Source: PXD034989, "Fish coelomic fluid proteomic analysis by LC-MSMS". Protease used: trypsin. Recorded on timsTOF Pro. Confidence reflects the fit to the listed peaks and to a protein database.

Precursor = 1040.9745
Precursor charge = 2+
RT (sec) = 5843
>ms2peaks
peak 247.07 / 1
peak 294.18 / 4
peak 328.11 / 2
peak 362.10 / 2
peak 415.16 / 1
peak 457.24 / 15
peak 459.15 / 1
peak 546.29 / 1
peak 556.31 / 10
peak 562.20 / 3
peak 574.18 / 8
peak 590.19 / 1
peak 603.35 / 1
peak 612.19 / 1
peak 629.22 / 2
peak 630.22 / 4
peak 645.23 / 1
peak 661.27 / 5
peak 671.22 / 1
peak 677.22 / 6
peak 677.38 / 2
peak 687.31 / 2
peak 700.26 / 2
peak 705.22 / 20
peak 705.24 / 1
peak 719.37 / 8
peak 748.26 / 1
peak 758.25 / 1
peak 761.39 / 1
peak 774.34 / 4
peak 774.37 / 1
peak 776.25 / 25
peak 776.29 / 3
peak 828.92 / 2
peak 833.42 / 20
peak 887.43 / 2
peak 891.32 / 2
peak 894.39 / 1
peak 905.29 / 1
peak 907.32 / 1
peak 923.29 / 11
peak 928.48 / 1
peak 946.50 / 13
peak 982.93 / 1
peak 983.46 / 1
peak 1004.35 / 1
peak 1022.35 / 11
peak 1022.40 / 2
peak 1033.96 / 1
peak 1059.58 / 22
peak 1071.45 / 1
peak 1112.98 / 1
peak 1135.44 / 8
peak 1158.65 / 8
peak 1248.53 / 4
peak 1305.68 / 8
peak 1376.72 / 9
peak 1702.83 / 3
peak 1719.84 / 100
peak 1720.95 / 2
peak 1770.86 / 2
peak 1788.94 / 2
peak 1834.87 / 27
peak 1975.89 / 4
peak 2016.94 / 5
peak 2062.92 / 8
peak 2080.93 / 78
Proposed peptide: DMDPDMAM[Oxidation]VLINYVYFK, 99%
Modifications: oxidation on M8 | Elemental formula: C94H141N19O28S3 | Calculated monoisotopic mass: 2079.9356 Da | Precursor error: -0.5 ppm | Share of listed intensity explained: 87% | Cleavages seen: 15 of 16 | Protein: Serpin domain-containing protein (A0A8C9YKK6) | Measured neutral mass: 2079.934 Da
Labelled peaks: 247.07 = b2, 294.18 = y2, 328.11 = int(DPD), 362.10 = b3, 415.16 = int(PDMA), 457.24 = y3, 459.15 = b4, 556.31 = y4, 562.20 = int(PDMAM[Oxidation]), 574.18 = b5, 661.27 = int(PDMAM[Oxidation]V), 677.22 = a6, 705.22 = b6, 719.37 = y5, 748.26 = a7, 758.25 = b7-H2O, 776.25 = b7, 833.42 = y6, 905.29 = b8-H2O, 923.29 = b8, 946.50 = y7, 983.46 = y16^2+, 1004.35 = b9-H2O, 1022.35 = b9, 1059.58 = y8, 1071.45 = b10-CH4SO, 1135.44 = b10, 1158.65 = y9, 1248.53 = b11, 1305.68 = y10, 1376.72 = y11, 1702.83 = y14-NH3, 1719.84 = y14, 1770.86 = y15-CH4SO, 1834.87 = y15, 2080.93 = prec